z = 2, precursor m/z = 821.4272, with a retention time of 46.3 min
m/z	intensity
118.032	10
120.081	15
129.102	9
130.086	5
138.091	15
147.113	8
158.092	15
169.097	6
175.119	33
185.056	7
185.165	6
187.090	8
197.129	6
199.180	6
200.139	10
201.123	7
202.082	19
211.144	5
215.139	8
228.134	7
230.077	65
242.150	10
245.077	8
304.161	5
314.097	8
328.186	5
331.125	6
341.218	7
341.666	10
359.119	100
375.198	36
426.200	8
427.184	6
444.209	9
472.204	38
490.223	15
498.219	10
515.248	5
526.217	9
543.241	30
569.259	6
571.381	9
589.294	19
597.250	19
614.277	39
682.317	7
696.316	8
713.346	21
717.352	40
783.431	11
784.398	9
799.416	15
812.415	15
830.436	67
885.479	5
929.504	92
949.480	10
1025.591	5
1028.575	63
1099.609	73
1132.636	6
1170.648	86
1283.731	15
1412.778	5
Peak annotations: y1-NH3 158.092, y1 175.119, internal-QV-CO 200.139, a2 202.082, internal-QV 228.134, b2 230.077, internal-LQ 242.150, internal-DE 245.077, y2 304.161, a3 331.125, internal-VLQ 341.218, b3 359.119, y3 375.198, a4 444.209, b4 472.204, y4 490.223, a5 515.248, b5 543.241, y5 589.294, b6 614.277, b7 713.346, y6 717.352, b8 812.415, y7 830.436, y8 929.504, y9 1028.575, y10 1099.609, y11 1170.648, y12 1283.731, y13 1412.778
First choice: (cam)-GDEIAAVVLQVDAER 0.60; alternatively GD(cam)EIAAVVLQVDAER 0.15

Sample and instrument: Experimental condition: method: data-dependent acquisition. The enzyme used for digestion was trypsin. The fragmentation method was HCD.